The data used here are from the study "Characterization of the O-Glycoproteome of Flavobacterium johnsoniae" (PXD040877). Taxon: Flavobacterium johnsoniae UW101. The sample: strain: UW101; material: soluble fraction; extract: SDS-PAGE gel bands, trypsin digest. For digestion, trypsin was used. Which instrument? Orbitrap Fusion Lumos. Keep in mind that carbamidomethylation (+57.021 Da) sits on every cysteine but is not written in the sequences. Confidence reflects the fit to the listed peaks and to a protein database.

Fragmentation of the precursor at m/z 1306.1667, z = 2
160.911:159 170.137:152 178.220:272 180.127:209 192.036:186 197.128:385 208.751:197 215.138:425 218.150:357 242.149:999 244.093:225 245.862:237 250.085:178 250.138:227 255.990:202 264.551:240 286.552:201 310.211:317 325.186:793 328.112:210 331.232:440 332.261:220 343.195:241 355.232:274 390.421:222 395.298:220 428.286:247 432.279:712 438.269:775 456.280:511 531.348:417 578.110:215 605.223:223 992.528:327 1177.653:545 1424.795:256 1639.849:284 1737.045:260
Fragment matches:
y2 +AK 218.150
y3 +L 331.232
y4 +T 432.279
y5 +V 531.348
y9 992.528
y11 +GK 1177.653
y15 1639.849
b3 +GAI 242.149
b4 +I 355.232
b5 +T 456.280
b5-H2O 438.269
a5 428.286
internal IT-H2O 197.128
internal IT 215.138
internal NE 244.093
Best hit: GAIITLNCETDFVGKNEAFVTLAK
Confidence: high, 90%
Alternative assignments: -
Calculated monoisotopic mass: 2610.3363 Da; Explained intensity: 55%; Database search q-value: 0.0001; Source protein: Elongation factor Ts (tsf, A5FJI4); Location: 73-96; Species: Flavobacterium johnsoniae; Measured neutral mass: 2610.319 Da